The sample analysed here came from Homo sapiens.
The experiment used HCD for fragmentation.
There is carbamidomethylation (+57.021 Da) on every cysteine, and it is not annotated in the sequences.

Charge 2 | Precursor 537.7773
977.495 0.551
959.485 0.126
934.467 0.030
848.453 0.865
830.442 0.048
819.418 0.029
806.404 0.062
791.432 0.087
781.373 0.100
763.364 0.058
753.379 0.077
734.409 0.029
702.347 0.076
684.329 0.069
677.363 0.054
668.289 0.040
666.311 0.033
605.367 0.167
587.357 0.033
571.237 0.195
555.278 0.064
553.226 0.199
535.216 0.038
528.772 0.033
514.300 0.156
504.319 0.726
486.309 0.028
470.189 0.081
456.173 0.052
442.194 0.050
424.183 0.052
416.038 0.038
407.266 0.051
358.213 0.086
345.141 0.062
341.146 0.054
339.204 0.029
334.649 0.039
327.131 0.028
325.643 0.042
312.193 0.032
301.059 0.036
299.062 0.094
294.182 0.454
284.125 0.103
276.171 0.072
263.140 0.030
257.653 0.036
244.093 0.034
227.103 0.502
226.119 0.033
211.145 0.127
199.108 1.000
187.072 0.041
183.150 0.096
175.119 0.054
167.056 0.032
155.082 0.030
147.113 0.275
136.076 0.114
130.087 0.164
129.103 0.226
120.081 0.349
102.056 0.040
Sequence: PEGGETPLFK - more likely than not / PEGGETPIFK - less likely
The sequence fits with Ile and with Leu.
Precursor neutral mass: 1073.540 Da
Peaks accounted for, assuming the first: 102.056 (imm. E), 120.081 (imm. F), 129.103 (y1-H2O), 130.087 (y1-NH3), 147.113 (y1), 183.150 (int. PL-CO), 187.072 (int. EG), 199.108 (a2), 211.145 (int. PL), 227.103 (b2), 244.093 (int. EGG), 276.171 (y2-H2O), 284.125 (b3), 294.182 (y2), 312.193 (int. TPL), 341.146 (b4), 345.141 (int. GGET), 358.213 (int. PLF), 407.266 (y3), 442.194 (a5), 470.189 (b5), 486.309 (y4-H2O), 504.319 (y4), 528.772 (precursor-H2O++), 553.226 (b6-H2O), 571.237 (b6), 587.357 (y5-H2O), 605.367 (y5), 668.289 (b7), 734.409 (y6), 753.379 (a8), 763.364 (b8-H2O), 781.373 (b8), 791.432 (y7), 830.442 (y8-H2O), 848.453 (y8), 959.485 (y9-H2O), 977.495 (y9)